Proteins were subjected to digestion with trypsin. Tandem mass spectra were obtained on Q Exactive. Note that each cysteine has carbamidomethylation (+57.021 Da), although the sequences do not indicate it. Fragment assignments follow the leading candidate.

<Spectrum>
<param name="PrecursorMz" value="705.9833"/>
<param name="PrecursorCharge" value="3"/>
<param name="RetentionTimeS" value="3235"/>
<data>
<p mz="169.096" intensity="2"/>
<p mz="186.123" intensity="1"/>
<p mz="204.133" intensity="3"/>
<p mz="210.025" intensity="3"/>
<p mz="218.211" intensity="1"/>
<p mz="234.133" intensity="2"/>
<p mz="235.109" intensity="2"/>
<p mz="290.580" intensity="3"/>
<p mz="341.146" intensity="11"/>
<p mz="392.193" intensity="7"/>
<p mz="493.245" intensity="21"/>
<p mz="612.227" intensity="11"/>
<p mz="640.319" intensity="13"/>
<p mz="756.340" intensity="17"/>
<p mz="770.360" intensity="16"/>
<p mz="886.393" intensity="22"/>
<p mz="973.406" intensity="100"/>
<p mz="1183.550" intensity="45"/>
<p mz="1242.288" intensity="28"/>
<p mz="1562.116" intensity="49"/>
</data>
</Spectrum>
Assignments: 204.133 (y(2)) | 392.193 (y(4)) | 493.245 (y(5)) | 640.319 (y(6)) | 886.393 (y(8)) | 973.406 (y(9)) | 1183.550 (y(11)) | 186.123 (y(2)-H2O) | 169.096 (internal-AP) | 235.109 (internal-SF) | 341.146 (internal-PAGD)
Assignment: ASFDAPAGDTPLSMDFTGMGK
How sure: 0.90
Also possible: none in contention
Mods: none
Monoisotopic mass: 2114.9289 Da
Precursor error: -0.4 ppm
Matched intensity: 64%
Cleavages seen: 7 of 20
Residues the ladder does not order: A1-T10, P11-L12, M14-D15, G18-M19, G20-K21